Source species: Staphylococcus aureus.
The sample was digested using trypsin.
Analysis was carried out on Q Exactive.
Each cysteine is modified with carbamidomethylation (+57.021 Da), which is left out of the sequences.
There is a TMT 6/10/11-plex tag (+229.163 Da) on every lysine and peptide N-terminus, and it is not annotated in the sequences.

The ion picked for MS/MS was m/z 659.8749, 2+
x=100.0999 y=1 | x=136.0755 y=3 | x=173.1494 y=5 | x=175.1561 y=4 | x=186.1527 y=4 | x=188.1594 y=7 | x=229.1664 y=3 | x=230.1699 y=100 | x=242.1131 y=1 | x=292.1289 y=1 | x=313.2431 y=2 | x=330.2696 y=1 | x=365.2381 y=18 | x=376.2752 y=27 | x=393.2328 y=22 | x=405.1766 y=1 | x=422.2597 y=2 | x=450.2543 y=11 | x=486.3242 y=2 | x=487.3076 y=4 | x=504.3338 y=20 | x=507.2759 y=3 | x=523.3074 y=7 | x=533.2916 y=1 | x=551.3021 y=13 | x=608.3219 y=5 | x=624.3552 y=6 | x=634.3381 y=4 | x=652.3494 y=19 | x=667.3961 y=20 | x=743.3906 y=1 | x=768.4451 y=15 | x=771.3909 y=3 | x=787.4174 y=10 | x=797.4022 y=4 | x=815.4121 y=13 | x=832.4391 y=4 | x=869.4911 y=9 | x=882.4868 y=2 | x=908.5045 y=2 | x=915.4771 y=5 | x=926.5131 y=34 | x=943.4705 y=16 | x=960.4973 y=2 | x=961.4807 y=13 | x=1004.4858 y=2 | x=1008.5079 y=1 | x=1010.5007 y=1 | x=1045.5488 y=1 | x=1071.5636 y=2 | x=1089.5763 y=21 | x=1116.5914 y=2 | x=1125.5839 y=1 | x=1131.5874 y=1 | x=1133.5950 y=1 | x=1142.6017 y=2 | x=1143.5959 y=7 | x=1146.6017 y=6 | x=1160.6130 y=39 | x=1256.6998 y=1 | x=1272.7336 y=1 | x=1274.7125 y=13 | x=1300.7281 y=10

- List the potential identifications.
  YGTTYQK
Confidence: 99%

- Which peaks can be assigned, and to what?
  136.0755 immonium Y | 230.1699 tag ion | 292.1289 int YQ | 365.2381 a1 | 376.2752 y1 | 393.2328 b1 | 422.2597 a2 | 450.2543 b2 | 486.3242 y2-H2O | 487.3076 y2-NH3 | 504.3338 y2 | 523.3074 a3 | 533.2916 b3-H2O | 551.3021 b3 | 624.3552 a4 | 634.3381 b4-H2O | 652.3494 b4 | 667.3961 y3 | 768.4451 y4 | 787.4174 a5 | 797.4022 b5-H2O | 815.4121 b5 | 869.4911 y5 | 908.5045 y6-H2O | 915.4771 a6 | 926.5131 y6 | 943.4705 b6

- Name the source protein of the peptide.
  N-acetylmuramoyl-L-alanine amidase sle1 (sle1, P0C1U7), residues 175 to 181 (shared; other genes: 3).

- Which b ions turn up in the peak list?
  b1, b2, b3, b4, b5 and b6.